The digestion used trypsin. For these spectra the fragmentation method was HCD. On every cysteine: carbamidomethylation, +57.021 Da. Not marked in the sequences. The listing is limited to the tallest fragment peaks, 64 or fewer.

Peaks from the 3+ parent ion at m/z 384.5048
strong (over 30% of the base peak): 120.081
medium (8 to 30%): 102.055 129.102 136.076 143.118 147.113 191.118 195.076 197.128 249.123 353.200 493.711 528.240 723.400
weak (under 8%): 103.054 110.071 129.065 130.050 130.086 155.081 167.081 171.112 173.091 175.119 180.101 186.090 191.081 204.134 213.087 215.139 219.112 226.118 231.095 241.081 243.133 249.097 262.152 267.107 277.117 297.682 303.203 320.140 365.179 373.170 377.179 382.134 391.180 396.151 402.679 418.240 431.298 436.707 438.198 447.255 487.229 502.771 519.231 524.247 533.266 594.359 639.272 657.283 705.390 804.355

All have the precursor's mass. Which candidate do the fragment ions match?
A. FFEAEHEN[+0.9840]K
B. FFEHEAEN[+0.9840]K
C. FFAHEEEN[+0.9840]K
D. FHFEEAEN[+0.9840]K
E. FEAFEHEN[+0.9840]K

E
Matched b and y ions by option: 4 for A, 2 for B, 2 for C, 2 for D and 8 for E.

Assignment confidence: 99%
Fragment matches: 147.113 is y1+, 391.180 is y3+, 528.240 is y4+, 657.283 is y5+, 804.355 is y6+, 402.679 is y6++, 438.198 is y7++, 277.117 is b2+, 129.102 is y1-H2O+, 130.086 is y1-NH3+, 373.170 is y3-H2O+, 639.272 is y5-H2O+, 320.140 is y5-H2O++, 493.711 is y8-H2O++, 249.123 is a2+, 191.118 is internal AF-CO, 219.112 is internal AF, 249.097 is internal EH-H2O, 267.107 is internal EH, 382.134 is internal HEN[+0.9840], 396.151 is internal EHE, 102.055 is imm E, 110.071 is imm H, 120.081 is imm F